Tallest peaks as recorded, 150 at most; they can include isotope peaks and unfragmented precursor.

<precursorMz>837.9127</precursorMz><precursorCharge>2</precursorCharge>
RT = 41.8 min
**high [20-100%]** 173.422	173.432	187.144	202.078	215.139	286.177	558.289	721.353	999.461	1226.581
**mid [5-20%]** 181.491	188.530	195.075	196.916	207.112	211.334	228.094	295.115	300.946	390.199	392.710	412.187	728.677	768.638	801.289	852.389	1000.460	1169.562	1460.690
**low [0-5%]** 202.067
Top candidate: TIAYGGIFMYPANEK
Assignment confidence: 99%
Modified residues: none
Formula: C78H115N17O22S
Monoisotopic mass: 1673.8123 Da
Precursor mass error: -0.9 ppm
Intensity explained: 55%
Cleavages seen: 9 of 14
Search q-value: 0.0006
Protein match: Fructose-1,6-bisphosphatase isozyme 2 (fbp2, B5DGL9)
Position in protein: 261-275
Protein's organism: Salmo salar
Neutral mass: 1673.811 Da
Residues the ladder does not order: T1-I2, G6-I7, P11-A12, N13-K15
Peak identities: y3 at 390.199; y5 at 558.289; y6 at 721.353; y7 at 852.389; y8 at 999.461; y10 at 1169.562; y11 at 1226.581; y13 at 1460.690; b2 at 215.139; b3 at 286.177; a2 at 187.144; y8 isotope at 1000.460

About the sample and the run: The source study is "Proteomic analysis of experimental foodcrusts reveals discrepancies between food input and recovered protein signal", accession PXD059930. The protease used was trypsin. Instrument used: Orbitrap Fusion. Fragmentation used: HCD.